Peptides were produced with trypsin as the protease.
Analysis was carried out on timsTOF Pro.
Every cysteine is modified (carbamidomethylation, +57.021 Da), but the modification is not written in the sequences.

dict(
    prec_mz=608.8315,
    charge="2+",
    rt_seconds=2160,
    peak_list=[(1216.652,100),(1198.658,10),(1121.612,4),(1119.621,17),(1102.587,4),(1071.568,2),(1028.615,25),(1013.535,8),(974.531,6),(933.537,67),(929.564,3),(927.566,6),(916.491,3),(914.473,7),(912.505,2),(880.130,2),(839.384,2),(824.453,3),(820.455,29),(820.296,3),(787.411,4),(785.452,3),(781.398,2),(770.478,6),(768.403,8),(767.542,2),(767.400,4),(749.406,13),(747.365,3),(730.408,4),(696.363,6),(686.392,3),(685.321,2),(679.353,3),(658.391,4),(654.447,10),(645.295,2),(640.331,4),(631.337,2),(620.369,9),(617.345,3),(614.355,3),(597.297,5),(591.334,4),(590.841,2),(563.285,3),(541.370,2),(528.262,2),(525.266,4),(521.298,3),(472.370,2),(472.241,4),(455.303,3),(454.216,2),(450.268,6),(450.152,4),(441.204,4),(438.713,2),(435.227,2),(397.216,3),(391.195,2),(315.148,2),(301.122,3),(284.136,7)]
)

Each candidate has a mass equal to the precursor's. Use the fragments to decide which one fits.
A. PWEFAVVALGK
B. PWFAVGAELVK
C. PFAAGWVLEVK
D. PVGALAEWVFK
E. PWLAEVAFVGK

Selected: E, PWLAEVAFVGK. Matched b and y fragment ions: 4 for A, 3 for B, 1 for C, 1 for D and 14 for E.

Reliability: high
What each peak is: 284.136 b2, 397.216 b3, 450.268 y4, 521.298 y5, 597.297 b5, 620.369 y6, 696.363 b6, 749.406 y7, 767.400 b7, 820.455 y8, 914.473 b8, 916.491 y9-NH3, 933.537 y9, 1013.535 b9, 1102.587 y10-NH3, 1119.621 y10, 1216.652 precursor